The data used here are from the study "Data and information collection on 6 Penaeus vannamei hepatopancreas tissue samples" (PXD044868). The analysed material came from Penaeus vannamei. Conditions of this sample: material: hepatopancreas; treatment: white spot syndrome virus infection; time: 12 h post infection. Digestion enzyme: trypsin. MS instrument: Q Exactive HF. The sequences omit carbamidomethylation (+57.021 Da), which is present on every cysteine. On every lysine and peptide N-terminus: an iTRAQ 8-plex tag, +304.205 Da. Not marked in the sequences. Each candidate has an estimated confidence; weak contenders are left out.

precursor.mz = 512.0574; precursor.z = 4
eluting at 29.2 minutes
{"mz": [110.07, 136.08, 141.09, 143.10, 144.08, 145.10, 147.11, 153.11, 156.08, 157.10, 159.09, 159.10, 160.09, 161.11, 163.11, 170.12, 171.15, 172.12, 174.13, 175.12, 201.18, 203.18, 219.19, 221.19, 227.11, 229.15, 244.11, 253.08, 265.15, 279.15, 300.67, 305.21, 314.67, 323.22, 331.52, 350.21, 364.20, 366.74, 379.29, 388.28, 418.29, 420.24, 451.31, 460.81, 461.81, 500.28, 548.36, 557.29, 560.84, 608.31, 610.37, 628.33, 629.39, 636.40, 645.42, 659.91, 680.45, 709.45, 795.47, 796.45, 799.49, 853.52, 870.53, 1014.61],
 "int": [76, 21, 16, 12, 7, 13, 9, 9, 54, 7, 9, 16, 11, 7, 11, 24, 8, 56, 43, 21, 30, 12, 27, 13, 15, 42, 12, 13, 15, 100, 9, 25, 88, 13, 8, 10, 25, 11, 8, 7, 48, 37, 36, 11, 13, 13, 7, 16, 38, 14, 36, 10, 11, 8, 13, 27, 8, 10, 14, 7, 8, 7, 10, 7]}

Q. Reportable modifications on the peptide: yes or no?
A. No reportable modification.

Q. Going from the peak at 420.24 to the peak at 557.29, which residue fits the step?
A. The gap amounts to 137.05; the matching residue is histidine (H) at residue mass 137.06.

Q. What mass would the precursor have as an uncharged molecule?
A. With 1.00728 as the proton mass, (m/z − 1.00728) × 4 = 2044.200 Da.

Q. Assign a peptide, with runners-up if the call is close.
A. DHAVVVGVYRPPK (confident, 99%)

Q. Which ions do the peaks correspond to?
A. [(110.07, "imm. H"), (136.08, "imm. Y"), (157.10, "int(VG)"), (279.15, "b2^2"), (305.21, "intact tag"), (314.67, "b3^2"), (323.22, "y3^2"), (364.20, "b4^2"), (420.24, "b1"), (451.31, "y1"), (557.29, "b2"), (560.84, "y7^2"), (610.37, "y8^2"), (628.33, "b3"), (645.42, "y3"), (659.91, "y9^2"), (709.45, "y10^2")]

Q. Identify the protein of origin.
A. rRNA 2'-O-methyltransferase fibrillarin (C7M84_011161, A0A3R7Q7K5), residues 303 to 315.

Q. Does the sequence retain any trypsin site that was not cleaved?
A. None were missed.

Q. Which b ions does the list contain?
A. b1, b2, b3 and b4.